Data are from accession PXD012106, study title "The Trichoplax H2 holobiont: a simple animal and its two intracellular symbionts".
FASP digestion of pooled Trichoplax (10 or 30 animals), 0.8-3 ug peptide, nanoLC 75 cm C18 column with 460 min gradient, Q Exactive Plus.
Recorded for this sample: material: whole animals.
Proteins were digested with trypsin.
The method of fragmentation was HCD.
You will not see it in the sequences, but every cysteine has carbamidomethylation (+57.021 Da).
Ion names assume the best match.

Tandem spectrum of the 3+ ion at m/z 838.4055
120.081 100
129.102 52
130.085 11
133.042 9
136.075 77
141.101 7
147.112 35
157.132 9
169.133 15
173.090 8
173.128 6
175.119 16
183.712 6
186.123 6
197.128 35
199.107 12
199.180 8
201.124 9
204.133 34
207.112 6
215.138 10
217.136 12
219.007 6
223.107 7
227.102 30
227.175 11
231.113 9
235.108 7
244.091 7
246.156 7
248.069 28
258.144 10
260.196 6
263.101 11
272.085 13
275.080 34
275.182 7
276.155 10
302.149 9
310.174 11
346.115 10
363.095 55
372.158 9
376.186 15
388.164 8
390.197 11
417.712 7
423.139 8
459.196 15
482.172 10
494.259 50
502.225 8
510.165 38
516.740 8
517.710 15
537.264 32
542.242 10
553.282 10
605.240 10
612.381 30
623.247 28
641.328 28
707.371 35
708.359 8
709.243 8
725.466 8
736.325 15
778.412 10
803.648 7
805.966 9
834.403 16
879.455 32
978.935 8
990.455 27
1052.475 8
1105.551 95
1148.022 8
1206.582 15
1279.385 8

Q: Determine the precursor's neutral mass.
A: (m/z − 1.00728) × 3 = 2512.195 Da.

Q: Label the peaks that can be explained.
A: [(120.081, "imm F"), (129.102, "y_1-H2O"), (130.085, "y_1-NH3"), (133.042, "imm C(cam)"), (147.112, "y_1"), (173.090, "int(TA)"), (197.128, "int(LT-H2O)"), (199.107, "int(TP)"), (199.180, "int(II-CO)"), (215.138, "int(LT)"), (227.102, "int(PE)"), (227.175, "int(II)"), (235.108, "int(DF-CO)"), (244.091, "int(NE)"), (248.069, "b_2"), (258.144, "y_2-H2O"), (263.101, "int(DF)"), (275.080, "int(NC)"), (276.155, "y_2"), (346.115, "int(NCA)"), (363.095, "b_3"), (376.186, "int(DFI)"), (388.164, "int(INC)"), (390.197, "y_3"), (482.172, "a_4"), (510.165, "b_4"), (537.264, "y_4"), (553.282, "y_10++"), (605.240, "b_5-H2O"), (623.247, "b_5"), (707.371, "y_6"), (736.325, "b_6"), (778.412, "y_7"), (879.455, "y_8"), (1105.551, "y_10")]

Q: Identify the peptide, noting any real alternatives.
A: SCDFIIINCALTPETAGLFNEK (99%)

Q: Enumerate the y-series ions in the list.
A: y1, y2, y3, y4, y6, y7, y8 and y10.

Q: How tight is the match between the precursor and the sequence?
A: A theoretical m/z of 838.4065 puts the error at -1.2 ppm.